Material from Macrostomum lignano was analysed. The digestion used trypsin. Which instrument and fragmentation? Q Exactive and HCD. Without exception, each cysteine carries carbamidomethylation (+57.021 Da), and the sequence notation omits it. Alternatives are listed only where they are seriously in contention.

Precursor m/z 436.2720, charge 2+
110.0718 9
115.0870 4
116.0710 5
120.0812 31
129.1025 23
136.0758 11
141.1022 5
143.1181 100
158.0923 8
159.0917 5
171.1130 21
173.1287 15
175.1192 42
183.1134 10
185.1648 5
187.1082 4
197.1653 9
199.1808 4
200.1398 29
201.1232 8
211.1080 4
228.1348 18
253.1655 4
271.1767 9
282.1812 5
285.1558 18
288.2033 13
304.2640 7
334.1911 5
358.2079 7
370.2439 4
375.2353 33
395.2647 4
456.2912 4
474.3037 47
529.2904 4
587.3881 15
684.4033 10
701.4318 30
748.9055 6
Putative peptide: GLNLVSIR
Probability: 99%
Close rivals: none in contention
PTMs: none | Chemical formula: C38H70N12O11 | Calculated mass: 870.5287 Da | Intensity explained: 74% | Measured neutral mass: 870.529 Da | Order taken from the database: G1-L2
Peaks accounted for:
ion	m/z
a2	143.12
y4	474.30
y1	175.12
y3	375.24
y6	701.43
internal-LN-CO	200.14
b2	171.11
b3	285.16
internal-LN	228.13
internal-SI-CO	173.13
y5	587.39
y2	288.20
y6-NH3	684.40
internal-SI-H2O	183.11
y2-NH3	271.18
internal-SI	201.12
y1-NH3	158.09
y3-NH3	358.21
y4-H2O	456.29
internal-VS	187.11